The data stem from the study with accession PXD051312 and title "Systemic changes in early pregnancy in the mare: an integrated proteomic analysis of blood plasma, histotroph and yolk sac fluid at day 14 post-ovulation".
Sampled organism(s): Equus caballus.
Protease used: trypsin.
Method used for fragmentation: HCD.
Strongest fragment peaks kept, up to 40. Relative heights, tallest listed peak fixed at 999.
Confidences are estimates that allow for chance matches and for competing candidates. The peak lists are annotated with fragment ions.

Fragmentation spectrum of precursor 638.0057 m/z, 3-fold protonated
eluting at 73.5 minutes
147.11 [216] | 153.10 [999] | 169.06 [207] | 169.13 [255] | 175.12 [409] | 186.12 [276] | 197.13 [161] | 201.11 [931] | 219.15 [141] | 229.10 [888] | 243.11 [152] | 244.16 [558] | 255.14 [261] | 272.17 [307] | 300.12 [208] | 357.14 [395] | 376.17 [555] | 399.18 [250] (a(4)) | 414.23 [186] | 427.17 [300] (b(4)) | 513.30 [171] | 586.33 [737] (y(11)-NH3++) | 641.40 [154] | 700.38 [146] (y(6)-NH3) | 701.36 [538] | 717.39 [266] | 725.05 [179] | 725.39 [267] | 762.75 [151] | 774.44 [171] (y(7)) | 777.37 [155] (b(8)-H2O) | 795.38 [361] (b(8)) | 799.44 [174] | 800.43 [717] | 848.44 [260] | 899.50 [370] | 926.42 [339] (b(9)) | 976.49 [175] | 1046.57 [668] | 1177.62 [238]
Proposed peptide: ASMHPVTAMLVGKDLKVD, 0.60
Neutral mass: 1910.995 Da